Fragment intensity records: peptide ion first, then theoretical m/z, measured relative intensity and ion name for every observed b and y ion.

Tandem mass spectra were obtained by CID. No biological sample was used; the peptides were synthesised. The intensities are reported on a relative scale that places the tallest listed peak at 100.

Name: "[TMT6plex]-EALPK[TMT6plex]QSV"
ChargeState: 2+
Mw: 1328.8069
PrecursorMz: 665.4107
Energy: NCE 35
mz: [359.213, 394.247, 430.250, 499.326, 543.334, 563.355, 606.871, 640.387, 690.435, 787.488, 900.572, 971.609, 997.645]
intensity: [21.0, 1.0, 38.0, 18.0, 55.0, 33.0, 29.0, 1.0, 4.0, 100.0, 18.0, 28.0, 1.0]
ion: ["b1", "y5 2+", "b2", "b5 2+", "b3", "b6 2+", "b7 2+", "b4", "y4", "y5", "y6", "y7", "b5"]

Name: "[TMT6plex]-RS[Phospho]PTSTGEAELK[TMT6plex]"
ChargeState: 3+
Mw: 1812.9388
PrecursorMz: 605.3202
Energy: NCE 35
mz: [193.639, 245.184, 277.138, 309.705, 325.665, 345.223, 376.276, 386.271, 409.745, 419.705, 438.255, 470.229, 488.779, 489.360, 498.739, 532.295, 553.270, 563.261, 582.819, 598.779, 618.402, 631.346, 650.322, 663.300, 689.440, 714.845, 719.842, 751.370, 818.482, 875.504, 976.551, 1063.583, 1125.514, 1261.684]
intensity: [3.0, 1.0, 12.0, 1.0, 2.0, 6.0, 84.0, 4.0, 2.0, 4.0, 3.0, 3.0, 6.0, 100.0, 8.0, 10.0, 13.0, 98.0, 10.0, 9.0, 58.0, 91.0, 1.0, 89.0, 80.0, 2.0, 42.0, 3.0, 17.0, 32.0, 25.0, 18.0, 1.0, 4.0]
ion: ["b1 2+", "y2 2+", "b2 2+", "y3 2+", "b3 2+", "y4 2+", "y1", "b1", "y5 2+", "b5 2+", "y6 2+", "b6 2+", "y7 2+", "y2", "b7 2+", "y8 2+", "b2", "b8 2+", "y9 2+", "b9 2+", "y3", "y10 2+", "b3", "b10 2+", "y4", "y11 2+", "b11 2+", "b4", "y5", "y6", "y7", "y8", "b8", "y10"]

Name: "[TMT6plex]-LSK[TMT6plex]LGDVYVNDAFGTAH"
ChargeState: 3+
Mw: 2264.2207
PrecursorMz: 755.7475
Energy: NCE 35
mz: [227.114, 328.162, 343.254, 385.183, 394.276, 430.286, 450.818, 479.328, 532.251, 536.842, 586.376, 597.283, 603.289, 667.908, 683.307, 717.442, 718.315, 739.849, 774.464, 787.544, 832.358, 867.496, 900.628, 918.478, 931.427, 941.030, 957.650, 961.994, 969.540, 1020.064, 1055.583, 1072.677, 1094.490, 1171.745, 1193.559, 1334.808, 1433.877]
intensity: [2.0, 2.0, 2.0, 4.0, 2.0, 1.0, 4.0, 2.0, 4.0, 79.0, 21.0, 2.0, 12.0, 20.0, 3.0, 32.0, 7.0, 3.0, 13.0, 2.0, 100.0, 86.0, 3.0, 5.0, 3.0, 39.0, 2.0, 4.0, 23.0, 18.0, 54.0, 5.0, 3.0, 3.0, 12.0, 2.0, 3.0]
ion: ["y2", "y3", "b1", "y4", "b3 2+", "b2", "b4 2+", "b5 2+", "y5", "b6 2+", "b7 2+", "y11 2+", "y6", "b8 2+", "y13 2+", "b9 2+", "y7", "y14 2+", "b10 2+", "b3", "y8", "b12 2+", "b4", "y15 2+", "y9", "b13 2+", "b5", "y16 2+", "b14 2+", "b15 2+", "b16 2+", "b6", "y10", "b7", "y11", "b8", "b9"]

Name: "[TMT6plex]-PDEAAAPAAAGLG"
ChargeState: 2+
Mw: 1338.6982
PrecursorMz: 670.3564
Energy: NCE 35
mz: [556.309, 571.292, 627.346, 642.330, 713.367, 784.404, 952.494, 1023.531, 1094.568, 1151.589]
intensity: [76.9, 7.7, 15.4, 30.8, 15.4, 100.0, 7.7, 15.4, 15.4, 7.7]
ion: ["y7", "b3", "y8", "b4", "b5", "b6", "b8", "b9", "b10", "b11"]

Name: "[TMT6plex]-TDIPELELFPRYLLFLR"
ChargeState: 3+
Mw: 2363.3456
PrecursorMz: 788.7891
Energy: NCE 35
mz: [288.203, 331.218, 435.271, 446.245, 539.332, 548.355, 559.329, 612.866, 656.382, 661.440, 669.408, 733.930, 770.932, 824.503, 852.464, 898.508, 903.519, 909.006, 960.061, 965.548, 1017.575, 1027.551, 1039.082, 1077.657, 1095.624, 1140.635, 1287.703]
intensity: [2.0, 5.0, 2.0, 63.0, 7.0, 3.0, 38.0, 4.0, 3.0, 4.0, 100.0, 2.0, 9.0, 8.0, 5.0, 8.0, 36.0, 10.0, 94.0, 32.0, 21.0, 33.0, 45.0, 2.0, 41.0, 8.0, 5.0]
ion: ["y2", "b1", "y3", "b2", "y8 2+", "y4", "b3", "y9 2+", "b4", "y5", "y10 2+", "y11 2+", "b11 2+", "y6", "b12 2+", "b6", "y14 2+", "b13 2+", "y15 2+", "b14 2+", "y16 2+", "b7", "b15 2+", "y8", "b16 2+", "b8", "b9"]